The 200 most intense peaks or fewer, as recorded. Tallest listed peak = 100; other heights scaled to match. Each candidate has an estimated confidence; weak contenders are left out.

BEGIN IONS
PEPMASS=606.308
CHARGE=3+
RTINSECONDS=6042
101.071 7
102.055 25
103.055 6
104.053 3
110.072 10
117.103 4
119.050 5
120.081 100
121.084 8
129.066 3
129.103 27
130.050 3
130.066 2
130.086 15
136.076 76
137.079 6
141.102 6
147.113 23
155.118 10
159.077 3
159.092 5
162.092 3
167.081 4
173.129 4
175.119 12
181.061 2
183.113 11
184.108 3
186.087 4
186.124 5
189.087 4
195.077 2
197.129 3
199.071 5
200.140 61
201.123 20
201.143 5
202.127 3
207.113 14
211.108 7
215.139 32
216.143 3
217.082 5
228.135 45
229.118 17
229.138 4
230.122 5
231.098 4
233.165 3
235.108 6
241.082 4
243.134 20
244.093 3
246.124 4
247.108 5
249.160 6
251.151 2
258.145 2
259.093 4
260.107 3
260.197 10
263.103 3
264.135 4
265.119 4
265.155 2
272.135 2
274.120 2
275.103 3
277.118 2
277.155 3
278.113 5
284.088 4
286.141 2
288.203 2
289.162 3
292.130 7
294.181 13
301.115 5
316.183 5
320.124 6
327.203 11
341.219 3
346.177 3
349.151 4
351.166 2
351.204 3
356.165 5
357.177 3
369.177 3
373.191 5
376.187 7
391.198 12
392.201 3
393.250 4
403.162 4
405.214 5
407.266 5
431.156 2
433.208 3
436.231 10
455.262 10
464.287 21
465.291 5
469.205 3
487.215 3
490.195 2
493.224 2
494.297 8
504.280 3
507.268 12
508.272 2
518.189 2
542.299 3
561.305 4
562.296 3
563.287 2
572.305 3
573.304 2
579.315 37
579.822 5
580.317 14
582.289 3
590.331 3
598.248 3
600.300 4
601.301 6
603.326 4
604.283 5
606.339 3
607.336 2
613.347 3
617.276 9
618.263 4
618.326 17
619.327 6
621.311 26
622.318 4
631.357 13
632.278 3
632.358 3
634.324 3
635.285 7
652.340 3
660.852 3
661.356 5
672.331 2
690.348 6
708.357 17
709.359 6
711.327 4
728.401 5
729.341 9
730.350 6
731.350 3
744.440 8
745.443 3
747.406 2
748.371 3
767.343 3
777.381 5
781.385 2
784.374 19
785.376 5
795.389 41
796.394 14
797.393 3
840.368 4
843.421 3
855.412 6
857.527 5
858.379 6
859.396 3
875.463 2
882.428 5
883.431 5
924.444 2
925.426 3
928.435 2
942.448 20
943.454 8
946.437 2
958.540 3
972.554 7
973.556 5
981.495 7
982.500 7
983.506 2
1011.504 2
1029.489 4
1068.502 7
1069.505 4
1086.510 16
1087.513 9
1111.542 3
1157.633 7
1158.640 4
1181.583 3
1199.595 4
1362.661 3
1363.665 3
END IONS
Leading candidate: NIVQYLGSFSEN(deam)GFIK, confident
Mods: deamidation on N12 | Formula: C84H125N19O26 | Matched intensity: 53% | Backbone bonds with an ion: 14 of 15 | Protein's organism: Homo sapiens | Order not fixed by the main ion series: N1-I2
Fragment ions:
mz,ion
101.071,immonium Q
102.055,immonium E
120.081,immonium F
121.084,immonium F+i
129.103,y1-18
130.086,y1-17
136.076,immonium Y
137.079,immonium Y+i
147.113,y1
189.087,int. SE-28
199.071,int. SE-18
200.140,a2
201.143,a2+i
207.113,int. SF-28
211.108,b2-17
217.082,int. SE
228.135,b2
229.138,b2+i
235.108,int. SF
249.160,int. YL-28
258.145,int. LGS
260.197,y2
264.135,int. QY-28
277.155,int. YL
292.130,int. QY
320.124,int. N(deam)GF
327.203,b3
341.219,int. IVQ
391.198,int. VQY
392.201,int. VQY+i
405.214,int. QYL
407.266,y3
433.208,int. N(deam)GFI
455.262,b4
464.287,y4
465.291,y4+i
504.280,int. IVQY
579.315,y5
580.317,y5+i
590.331,a5
600.300,y11(2+)
601.301,b5-17
618.326,b5
619.327,b5+i
690.348,y6-18
708.357,y6
709.359,y6+i
777.381,y7-18
795.389,y7
796.394,y7+i
797.393,y7+2i
843.421,y15-17(2+)
875.463,b8
924.444,y8-18
925.426,y8-17
1029.489,y9
1068.502,y10-18
1069.505,y10-18+i
1086.510,y10
1087.513,y10+i
1181.583,y11-18
1199.595,y11
1362.661,y12
1363.665,y12+i

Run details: The sample originates from Homo sapiens. Conditions of this sample: material: bladder tissue; method: LC-MS/MS, Q Exactive HF. The enzyme used for digestion was trypsin. Note that fragmentation was by HCD.